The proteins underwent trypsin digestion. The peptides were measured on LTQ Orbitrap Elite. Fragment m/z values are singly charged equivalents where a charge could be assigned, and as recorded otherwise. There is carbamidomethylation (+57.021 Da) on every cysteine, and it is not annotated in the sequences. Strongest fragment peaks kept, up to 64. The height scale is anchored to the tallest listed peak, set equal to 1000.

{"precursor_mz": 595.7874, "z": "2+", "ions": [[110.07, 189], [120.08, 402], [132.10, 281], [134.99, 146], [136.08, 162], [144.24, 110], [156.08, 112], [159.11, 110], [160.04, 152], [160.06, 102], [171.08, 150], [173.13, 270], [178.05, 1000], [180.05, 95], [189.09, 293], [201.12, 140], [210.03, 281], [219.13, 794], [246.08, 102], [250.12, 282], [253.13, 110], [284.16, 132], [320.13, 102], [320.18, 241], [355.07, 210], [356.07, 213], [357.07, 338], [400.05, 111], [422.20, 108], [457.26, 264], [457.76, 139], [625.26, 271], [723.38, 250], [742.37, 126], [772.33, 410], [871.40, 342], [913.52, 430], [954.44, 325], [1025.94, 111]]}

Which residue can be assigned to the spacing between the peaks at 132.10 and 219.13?
Spacing 87.03 -> serine (S), residue mass 87.03.

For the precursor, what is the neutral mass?
Using (m/z − 1.00728) × 2, the mass is 1189.560 Da.

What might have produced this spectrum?
TQHEEFVTSL (prob. 0.99)

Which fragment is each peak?
y1 132.10; y2 219.13; y3 320.18; b5 625.26; b6 772.33; b7 871.40; y2-18 201.12; b8-18 954.44; immonium H 110.07; immonium F 120.08